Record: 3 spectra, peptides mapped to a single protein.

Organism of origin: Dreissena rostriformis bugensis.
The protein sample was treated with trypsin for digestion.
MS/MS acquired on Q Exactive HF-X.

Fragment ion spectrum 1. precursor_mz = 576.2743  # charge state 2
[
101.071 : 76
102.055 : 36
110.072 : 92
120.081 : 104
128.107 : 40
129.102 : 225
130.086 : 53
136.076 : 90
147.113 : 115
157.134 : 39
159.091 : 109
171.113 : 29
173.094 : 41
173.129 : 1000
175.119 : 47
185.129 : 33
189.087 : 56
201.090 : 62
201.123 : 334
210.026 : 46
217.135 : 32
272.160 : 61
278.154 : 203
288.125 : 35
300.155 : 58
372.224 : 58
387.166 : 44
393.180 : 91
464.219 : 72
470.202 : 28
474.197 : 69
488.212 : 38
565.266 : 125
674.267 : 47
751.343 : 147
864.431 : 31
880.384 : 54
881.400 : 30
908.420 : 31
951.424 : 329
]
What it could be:
* TVAEWTADMK: 99%
Fragment assignments: 102.055: immonium E | 129.102: y1-H2O | 130.086: y1-NH3 | 147.113: y1 | 159.091: immonium W | 171.113: VA internal | 173.094: TA internal | 173.129: a2 | 201.123: b2 | 272.160: b3 | 278.154: y2 | 300.155: VAE internal | 387.166: AEW internal | 393.180: y3 | 464.219: y4 | 474.197: WTAD internal | 488.212: AEWT internal | 565.266: y5 | 751.343: y6 | 880.384: y7 | 951.424: y8

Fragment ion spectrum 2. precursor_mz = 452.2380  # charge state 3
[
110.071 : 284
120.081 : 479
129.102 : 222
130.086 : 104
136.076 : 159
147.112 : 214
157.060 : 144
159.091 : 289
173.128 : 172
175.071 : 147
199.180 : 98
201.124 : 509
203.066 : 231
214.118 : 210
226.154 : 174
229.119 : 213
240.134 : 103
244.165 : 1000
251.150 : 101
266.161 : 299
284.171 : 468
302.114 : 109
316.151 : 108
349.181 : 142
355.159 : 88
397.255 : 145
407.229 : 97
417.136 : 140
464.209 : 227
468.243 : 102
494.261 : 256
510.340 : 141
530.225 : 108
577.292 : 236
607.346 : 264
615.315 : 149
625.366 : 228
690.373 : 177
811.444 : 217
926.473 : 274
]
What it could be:
* ISDLDWDLIHK: 99%
Fragment assignments: 110.071: immonium H | 129.102: y1-H2O | 130.086: y1-NH3 | 147.112: y1 | 159.091: immonium W | 173.128: a2 | 201.124: b2 | 266.161: y2-H2O | 284.171: y2 | 316.151: b3 | 397.255: y3 | 510.340: y4 | 530.225: DLDW internal | 625.366: y5 | 811.444: y6 | 926.473: y7

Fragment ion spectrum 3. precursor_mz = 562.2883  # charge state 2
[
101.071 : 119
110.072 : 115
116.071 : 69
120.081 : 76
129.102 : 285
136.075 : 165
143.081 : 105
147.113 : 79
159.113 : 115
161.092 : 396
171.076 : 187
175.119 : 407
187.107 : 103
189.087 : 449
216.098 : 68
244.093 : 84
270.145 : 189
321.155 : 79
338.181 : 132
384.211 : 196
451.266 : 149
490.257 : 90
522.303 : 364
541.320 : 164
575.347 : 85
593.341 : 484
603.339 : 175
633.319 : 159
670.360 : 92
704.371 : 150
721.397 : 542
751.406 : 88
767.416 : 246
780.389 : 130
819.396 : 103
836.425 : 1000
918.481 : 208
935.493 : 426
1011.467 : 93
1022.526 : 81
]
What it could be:
* TSVDQAALYR: 99%
Fragment assignments: 101.071: immonium Q | 136.075: immonium Y | 143.081: AA internal | 159.113: SV-CO internal | 161.092: a2 | 171.076: b2-H2O | 175.119: y1 | 187.107: SV internal | 189.087: b2 | 216.098: DQ-CO internal | 244.093: DQ internal | 270.145: b3-H2O | 321.155: y2-NH3 | 338.181: y2 | 451.266: y3 | 522.303: y4 | 593.341: y5 | 704.371: y6-NH3 | 721.397: y6 | 819.396: y7-NH3 | 836.425: y7 | 935.493: y8 | 1022.526: y9

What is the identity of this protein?
Peroxisomal multifunctional enzyme type 2 (DPMN_113046, A0A9D4KHP8, Dreissena polymorpha).

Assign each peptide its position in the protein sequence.
ISDLDWDLIHK (111-121), TSVDQAALYR (508-517), TVAEWTADMK (673-682).

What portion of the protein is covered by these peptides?
31 of 750 residues; coverage 4%.